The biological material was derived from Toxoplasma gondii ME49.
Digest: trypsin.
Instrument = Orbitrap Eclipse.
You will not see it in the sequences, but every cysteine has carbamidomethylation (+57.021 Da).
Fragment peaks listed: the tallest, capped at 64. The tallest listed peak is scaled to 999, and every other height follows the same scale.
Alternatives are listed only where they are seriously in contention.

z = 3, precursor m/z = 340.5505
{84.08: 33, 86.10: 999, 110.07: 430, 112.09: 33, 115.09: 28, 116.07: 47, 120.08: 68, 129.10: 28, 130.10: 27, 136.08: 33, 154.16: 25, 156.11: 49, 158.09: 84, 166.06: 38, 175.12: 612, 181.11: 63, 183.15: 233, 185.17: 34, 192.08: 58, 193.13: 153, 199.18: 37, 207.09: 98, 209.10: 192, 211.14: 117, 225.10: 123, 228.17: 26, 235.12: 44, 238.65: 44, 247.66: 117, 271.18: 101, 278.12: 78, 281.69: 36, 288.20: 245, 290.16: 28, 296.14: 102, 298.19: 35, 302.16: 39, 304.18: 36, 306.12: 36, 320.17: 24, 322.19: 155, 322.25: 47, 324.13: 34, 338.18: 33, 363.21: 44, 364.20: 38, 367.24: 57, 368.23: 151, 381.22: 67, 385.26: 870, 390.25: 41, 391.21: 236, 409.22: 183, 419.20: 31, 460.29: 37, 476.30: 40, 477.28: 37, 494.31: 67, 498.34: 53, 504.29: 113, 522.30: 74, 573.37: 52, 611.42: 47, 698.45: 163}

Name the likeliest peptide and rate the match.
IAHSLLPLR (almost certain, 99%)

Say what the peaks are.
* 175.12 = y1
* 288.20 = y2
* 385.26 = y3
* 193.13 = y3++
* 498.34 = y4
* 611.42 = y5
* 698.45 = y6
* 322.19 = b3
* 409.22 = b4
* 522.30 = b5
* 158.09 = y1-NH3
* 271.18 = y2-NH3
* 367.24 = y3-H2O
* 368.23 = y3-NH3
* 304.18 = b3-H2O
* 391.21 = b4-H2O
* 504.29 = b5-H2O
* 381.22 = a4
* 494.31 = a5
* 181.11 = int AH-CO
* 183.15 = int LP-CO
* 207.09 = int HS-H2O
* 209.10 = int AH
* 211.14 = int LP
* 225.10 = int HS
* 278.12 = int AHS-H2O
* 296.14 = int AHS
* 320.17 = int HSL-H2O
* 338.18 = int HSL
* 86.10 = imm(L/I)
* 110.07 = imm(H)
* 112.09 = imm(R-NH3)

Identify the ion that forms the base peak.
That's imm(L/I) at m/z 86.10, in other words the immonium ion of leucine or isoleucine.

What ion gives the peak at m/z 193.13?
Ion: y3++. m/z: 193.13. Corresponds to the last 3 residues (PLR), charge 2+.